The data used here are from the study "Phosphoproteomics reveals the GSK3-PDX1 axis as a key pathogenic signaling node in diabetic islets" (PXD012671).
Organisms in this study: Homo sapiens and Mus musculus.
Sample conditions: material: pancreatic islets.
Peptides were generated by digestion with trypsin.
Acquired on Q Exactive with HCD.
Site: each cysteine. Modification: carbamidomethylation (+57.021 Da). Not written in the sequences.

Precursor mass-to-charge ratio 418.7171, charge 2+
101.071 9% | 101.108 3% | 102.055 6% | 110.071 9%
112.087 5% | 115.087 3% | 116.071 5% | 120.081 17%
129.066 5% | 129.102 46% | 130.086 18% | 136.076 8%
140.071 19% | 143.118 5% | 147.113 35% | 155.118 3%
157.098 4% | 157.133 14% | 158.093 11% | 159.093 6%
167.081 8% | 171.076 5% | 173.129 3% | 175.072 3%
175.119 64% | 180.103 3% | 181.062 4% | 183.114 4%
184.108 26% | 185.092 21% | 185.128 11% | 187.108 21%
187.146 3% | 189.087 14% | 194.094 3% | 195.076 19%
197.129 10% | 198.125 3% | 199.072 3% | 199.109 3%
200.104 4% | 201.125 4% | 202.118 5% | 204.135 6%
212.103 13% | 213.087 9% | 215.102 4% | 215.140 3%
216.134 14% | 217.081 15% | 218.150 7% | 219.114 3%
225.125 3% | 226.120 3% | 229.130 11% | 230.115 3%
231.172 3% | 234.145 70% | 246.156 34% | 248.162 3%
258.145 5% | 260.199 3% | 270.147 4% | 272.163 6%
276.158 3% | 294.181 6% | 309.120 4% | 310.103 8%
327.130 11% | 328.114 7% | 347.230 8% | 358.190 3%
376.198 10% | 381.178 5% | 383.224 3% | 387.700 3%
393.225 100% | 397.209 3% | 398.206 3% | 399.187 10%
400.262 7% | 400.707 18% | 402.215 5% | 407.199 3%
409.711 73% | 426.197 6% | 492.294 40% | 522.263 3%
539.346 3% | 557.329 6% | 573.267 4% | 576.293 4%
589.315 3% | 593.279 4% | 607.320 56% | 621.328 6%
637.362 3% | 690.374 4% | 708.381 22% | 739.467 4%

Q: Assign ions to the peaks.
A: [(175.119, "y1+"), (246.156, "y2+"), (393.225, "y3+"), (492.294, "y4+"), (607.320, "y5+"), (230.115, "b2+"), (158.093, "y1-NH3+"), (229.130, "y2-NH3+"), (376.198, "y3-NH3+"), (589.315, "y5-H2O+"), (212.103, "b2-H2O+"), (213.087, "b2-NH3+"), (327.130, "b3-H2O+"), (328.114, "b3-NH3+"), (426.197, "b4-H2O+"), (573.267, "b5-H2O+"), (101.071, "a1+"), (202.118, "a2+"), (409.711, "precursor-H2O++"), (187.108, "int DV-CO"), (189.087, "int TD-CO"), (199.072, "int TD-H2O"), (215.102, "int DV"), (217.081, "int TD"), (219.114, "int FA"), (112.087, "Imm-R-NH3"), (120.081, "Imm-F")]

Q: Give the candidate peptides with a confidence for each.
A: {"QTDVFAR": 0.99}

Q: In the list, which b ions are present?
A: b2.

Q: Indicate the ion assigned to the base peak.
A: The signal at m/z 393.225 is annotated y3+: the last 3 residues (FAR), charge 1+.

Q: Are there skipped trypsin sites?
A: Count: 0.

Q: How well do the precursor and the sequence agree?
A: Error +1.0 ppm vs. calculated m/z 418.7167.